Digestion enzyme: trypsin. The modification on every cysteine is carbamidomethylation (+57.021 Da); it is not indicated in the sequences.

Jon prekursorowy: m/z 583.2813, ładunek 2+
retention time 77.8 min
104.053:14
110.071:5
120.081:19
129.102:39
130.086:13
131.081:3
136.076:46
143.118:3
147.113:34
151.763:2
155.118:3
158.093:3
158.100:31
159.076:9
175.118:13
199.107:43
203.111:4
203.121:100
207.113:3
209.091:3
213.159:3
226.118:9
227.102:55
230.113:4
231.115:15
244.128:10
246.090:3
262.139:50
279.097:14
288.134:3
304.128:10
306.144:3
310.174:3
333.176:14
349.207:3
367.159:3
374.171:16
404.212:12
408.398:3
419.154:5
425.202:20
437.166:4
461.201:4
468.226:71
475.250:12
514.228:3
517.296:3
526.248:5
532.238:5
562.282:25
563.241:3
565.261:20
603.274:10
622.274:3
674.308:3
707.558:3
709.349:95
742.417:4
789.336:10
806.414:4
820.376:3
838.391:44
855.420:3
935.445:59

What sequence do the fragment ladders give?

The neutral mass is 1164.548 Da for the 2+ precursor at m/z 583.2813.

Reading the y ions from the C-terminus, with water plus a proton (19.018) as the start:
y1 147.113: +128.095 = K
y2 262.139: +115.026 = D
y3 333.176: +71.037 = A
y4 404.212: +71.036 = A
y5 475.250: +71.038 = A
y6 562.282: +87.032 = S
y7 709.349: +147.067 = F
y8 838.391: +129.042 = E
y9 935.445: +97.054 = P
Remaining mass between the last y ion and MH+: 230.11 = a gap consistent with M + V

Reading, N- to C-terminus: {230.11}PEFSAAADK (unresolved stretches are given as masses).

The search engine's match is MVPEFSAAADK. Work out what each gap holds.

230.11: MV, 230.109 by calculation
The peptide's calculated mass is 1164.549 Da.

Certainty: confident
Fragment ions: 104.053 [immonium M] | 120.081 [immonium F] | 129.102 [y1-H2O] | 130.086 [y1-NH3] | 131.081 [internal SA-CO] | 147.113 [y1] | 159.076 [internal SA] | 199.107 [internal PE-CO] | 203.121 [a2] | 209.091 [internal PE-H2O] | 227.102 [internal PE] | 230.113 [internal SAA] | 231.115 [b2] | 244.128 [y2-H2O] | 262.139 [y2] | 288.134 [internal FSA-H2O] | 306.144 [internal FSA] | 333.176 [y3] | 374.171 [internal PEF] | 404.212 [y4] | 461.201 [internal PEFS] | 468.226 [y9^2] | 475.250 [y5] | 532.238 [internal PEFSA] | 562.282 [y6] | 603.274 [internal PEFSAA] | 709.349 [y7] | 820.376 [y8-H2O] | 838.391 [y8] | 935.445 [y9]